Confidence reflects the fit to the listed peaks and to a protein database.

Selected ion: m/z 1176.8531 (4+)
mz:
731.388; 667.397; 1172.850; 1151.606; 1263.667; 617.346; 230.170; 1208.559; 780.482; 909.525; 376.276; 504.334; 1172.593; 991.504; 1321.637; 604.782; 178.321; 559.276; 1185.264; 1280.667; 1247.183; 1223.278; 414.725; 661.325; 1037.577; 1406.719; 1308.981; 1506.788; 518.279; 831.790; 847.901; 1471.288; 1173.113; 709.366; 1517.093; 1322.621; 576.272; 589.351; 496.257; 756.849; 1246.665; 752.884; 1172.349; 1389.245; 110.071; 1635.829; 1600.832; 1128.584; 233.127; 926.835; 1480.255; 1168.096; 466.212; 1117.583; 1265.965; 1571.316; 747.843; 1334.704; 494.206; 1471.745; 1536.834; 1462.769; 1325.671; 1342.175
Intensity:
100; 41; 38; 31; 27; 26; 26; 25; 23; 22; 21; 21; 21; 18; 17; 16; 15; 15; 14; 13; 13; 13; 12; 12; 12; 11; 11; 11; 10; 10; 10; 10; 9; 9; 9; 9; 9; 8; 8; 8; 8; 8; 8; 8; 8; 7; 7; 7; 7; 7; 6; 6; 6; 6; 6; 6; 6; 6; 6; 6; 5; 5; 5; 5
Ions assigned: y1 +K[+229.1629] 376.276, y2 +Q 504.334, y3 +Y 667.397, y4 +I 780.482, y5 +E 909.525, y6 +Q 1037.577, y8 +EN 1280.667, y9++ +H 709.366, y10++ +S 752.884, y19++ 1389.245, b4 518.279, b5 +V 617.346, b6 +N 731.388, b8 +PY 991.504, b10 +C[+57.0215]G 1208.559, b11 +L 1321.637, a5 589.351, precursor-NH3++++ 1172.349, int(YC[+57.0215]GL) 494.206, imm. H 110.071, tag ion 230.170, precursor-NH3++++ iso1 1172.593, precursor-NH3++++ iso2 1172.850
Best candidate: [+229.1629]-SGSGVNPYC[+57.0215]GLIEEAYGLDK[+229.1629]IEFLQSHENQEIYQK[+229.1629] at M+1 - 0.70; else [+229.1629]-SGSGVNPYC[+57.0215]GLIEEAYGLDK[+229.1629]IEFLQ[+0.9840]SHENQEIYQK[+229.1629] - 0.05; else none of these - 0.25

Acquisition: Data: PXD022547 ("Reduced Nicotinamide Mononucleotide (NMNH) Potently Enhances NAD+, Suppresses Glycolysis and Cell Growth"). The biological source of the sample is Homo sapiens. Enzyme: trypsin. Note that the data were acquired on Orbitrap Fusion Lumos with HCD fragmentation.